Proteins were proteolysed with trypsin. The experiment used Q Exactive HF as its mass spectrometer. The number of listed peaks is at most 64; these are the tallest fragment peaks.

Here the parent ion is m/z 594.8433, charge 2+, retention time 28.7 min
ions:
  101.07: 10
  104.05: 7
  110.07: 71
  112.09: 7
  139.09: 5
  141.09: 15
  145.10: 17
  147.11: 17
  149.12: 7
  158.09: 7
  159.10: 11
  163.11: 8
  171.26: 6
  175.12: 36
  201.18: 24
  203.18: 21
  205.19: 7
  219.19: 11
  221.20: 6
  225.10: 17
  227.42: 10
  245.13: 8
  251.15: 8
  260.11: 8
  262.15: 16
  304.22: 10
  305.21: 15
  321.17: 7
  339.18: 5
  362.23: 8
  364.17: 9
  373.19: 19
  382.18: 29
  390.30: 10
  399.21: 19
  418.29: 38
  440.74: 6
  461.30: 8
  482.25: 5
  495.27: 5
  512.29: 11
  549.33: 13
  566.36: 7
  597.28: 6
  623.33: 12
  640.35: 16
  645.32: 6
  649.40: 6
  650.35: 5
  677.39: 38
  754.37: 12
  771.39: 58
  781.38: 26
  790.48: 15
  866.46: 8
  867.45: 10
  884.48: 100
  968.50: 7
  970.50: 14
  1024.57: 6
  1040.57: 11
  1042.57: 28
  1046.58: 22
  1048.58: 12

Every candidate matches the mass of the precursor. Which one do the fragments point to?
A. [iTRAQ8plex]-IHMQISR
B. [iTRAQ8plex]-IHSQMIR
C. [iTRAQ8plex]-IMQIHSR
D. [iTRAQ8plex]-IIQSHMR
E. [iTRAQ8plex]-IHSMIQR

C
Counting the matched b and y ions gives 4 for A, 3 for B, 10 for C, 3 for D and 3 for E.

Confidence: firm
Fragment assignments: 175.12: y1, 262.15: y2, 399.21: y3, 512.29: y4, 640.35: y5, 771.39: y6, 418.29: b1, 549.33: b2, 677.39: b3, 790.48: b4, 158.09: y1-NH3, 245.13: y2-NH3, 382.18: y3-NH3, 495.27: y4-NH3, 623.33: y5-NH3, 754.37: y6-NH3, 390.30: a1, 649.40: a3, 225.10: int(HS), 251.15: int(IH), 260.11: int(MQ), 373.19: int(MQI), 101.07: immonium Q, 104.05: immonium M, 110.07: immonium H, 112.09: immonium R-NH3, 305.21: tag ion